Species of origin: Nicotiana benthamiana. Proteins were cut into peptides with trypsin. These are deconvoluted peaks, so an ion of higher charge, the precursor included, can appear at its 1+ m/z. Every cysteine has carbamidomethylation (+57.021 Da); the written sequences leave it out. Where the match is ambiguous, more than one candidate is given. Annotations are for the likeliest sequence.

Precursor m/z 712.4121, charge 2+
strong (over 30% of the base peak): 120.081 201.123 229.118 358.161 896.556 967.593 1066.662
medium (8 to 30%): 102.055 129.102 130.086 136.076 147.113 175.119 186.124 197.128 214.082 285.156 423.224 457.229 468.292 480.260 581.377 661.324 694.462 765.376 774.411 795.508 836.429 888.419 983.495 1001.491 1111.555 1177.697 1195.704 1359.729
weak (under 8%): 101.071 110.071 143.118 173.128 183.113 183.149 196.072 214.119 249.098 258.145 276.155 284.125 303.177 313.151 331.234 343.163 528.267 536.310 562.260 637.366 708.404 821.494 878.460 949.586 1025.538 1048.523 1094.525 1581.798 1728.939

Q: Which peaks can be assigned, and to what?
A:
  102.055 imm. E
  110.071 imm. H
  129.102 y1-H2O
  130.086 y1-NH3
  147.113 y1
  201.123 a2
  229.118 b2
  331.234 y3
  358.161 b3
  457.229 b4
  468.292 y4
  528.267 b5
  581.377 y5
  694.462 y6
  795.508 y7
  896.556 y8
  949.586 y9-H2O
  967.593 y9
  1066.662 y10
  1177.697 y11-H2O
  1195.704 y11

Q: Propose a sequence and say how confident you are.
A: DLEVATTIIHALK - almost certain

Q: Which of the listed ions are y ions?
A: y1, y3, y4, y5, y6, y7, y8, y9, y10 and y11.

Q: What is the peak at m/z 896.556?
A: m/z 896.556: y8, the last 8 residues (TTIIHALK), charge 1+.

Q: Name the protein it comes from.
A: Uncharacterized protein LOC104237451 (LOC104237451, A0A1U7XGA5, Nicotiana sylvestris), residues 590 to 602; it is shared, with other genes numbering 2.

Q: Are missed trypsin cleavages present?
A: None present.